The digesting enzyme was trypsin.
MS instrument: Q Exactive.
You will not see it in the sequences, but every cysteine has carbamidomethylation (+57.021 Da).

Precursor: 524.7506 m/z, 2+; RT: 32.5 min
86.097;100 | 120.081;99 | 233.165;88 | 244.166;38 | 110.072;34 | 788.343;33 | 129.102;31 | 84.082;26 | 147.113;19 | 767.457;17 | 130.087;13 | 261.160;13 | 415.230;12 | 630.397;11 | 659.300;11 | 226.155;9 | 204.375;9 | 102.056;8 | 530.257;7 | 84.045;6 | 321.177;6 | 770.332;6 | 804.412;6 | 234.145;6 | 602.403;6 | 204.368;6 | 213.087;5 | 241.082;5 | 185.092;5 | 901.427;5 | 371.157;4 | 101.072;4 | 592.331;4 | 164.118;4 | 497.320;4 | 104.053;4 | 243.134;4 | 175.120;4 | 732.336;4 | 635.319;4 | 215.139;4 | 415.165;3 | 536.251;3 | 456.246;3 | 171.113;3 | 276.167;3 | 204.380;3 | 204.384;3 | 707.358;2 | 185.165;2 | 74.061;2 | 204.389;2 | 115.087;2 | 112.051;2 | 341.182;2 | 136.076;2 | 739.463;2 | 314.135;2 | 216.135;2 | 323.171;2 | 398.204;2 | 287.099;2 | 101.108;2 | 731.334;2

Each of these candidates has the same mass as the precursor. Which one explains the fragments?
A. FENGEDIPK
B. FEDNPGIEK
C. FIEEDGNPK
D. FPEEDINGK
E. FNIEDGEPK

Result: C, FIEEDGNPK.

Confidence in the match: very strong
Marked peaks:
* 86.097 = immonium L/I
* 120.081 = immonium F
* 233.165 = a2
* 244.166 = y2
* 788.343 = y7
* 129.102 = y1-H2O
* 84.082 = immonium K-NH3
* 147.113 = y1
* 130.087 = y1-NH3
* 261.160 = b2
* 415.230 = y4
* 659.300 = y6
* 226.155 = y2-H2O
* 102.056 = immonium E
* 530.257 = y5
* 84.045 = immonium E-H2O
* 770.332 = y7-H2O
* 901.427 = y8
* 243.134 = int. IE
* 215.139 = int. IE-CO
* 341.182 = y3-NH3
* 398.204 = y4-NH3
* 287.099 = int. DGN
* 101.108 = immonium K